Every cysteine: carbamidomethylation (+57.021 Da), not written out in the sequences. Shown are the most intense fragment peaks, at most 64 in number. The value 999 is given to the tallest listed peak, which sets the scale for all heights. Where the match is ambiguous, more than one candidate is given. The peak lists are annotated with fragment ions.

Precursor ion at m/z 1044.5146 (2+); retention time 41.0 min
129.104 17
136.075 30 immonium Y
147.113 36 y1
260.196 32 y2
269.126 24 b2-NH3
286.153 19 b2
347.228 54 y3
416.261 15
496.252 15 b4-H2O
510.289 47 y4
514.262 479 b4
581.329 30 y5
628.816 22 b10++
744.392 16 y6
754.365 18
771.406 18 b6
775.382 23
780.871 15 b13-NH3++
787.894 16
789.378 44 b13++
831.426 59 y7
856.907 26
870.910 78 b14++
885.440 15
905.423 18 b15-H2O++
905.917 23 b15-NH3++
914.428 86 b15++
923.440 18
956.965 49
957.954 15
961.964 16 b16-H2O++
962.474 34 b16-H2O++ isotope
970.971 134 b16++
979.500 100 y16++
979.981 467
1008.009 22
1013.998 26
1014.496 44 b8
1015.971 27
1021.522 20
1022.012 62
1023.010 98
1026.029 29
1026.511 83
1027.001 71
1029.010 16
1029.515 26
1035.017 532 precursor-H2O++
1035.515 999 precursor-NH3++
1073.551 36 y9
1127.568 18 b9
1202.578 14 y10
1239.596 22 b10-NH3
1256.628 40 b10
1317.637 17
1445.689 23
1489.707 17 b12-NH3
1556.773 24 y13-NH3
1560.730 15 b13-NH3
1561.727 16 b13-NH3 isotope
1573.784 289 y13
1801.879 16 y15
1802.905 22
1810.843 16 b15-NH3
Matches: {"ERIDTRNELESYAYSLK with an M+1 precursor": "90%"}
Theoretical neutral mass: 2086.0331 Da | Cleavages seen: 14 of 16 | Source protein: Endoplasmic reticulum chaperone BiP (HSPA5, P11021) | Position in protein: 557-573 | Protein's organism: Homo sapiens | Measured neutral mass: 2087.015 Da (M+1 peak)

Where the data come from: Organism(s): Homo sapiens. Enzymatic digestion was performed using trypsin. Fragmentation: HCD.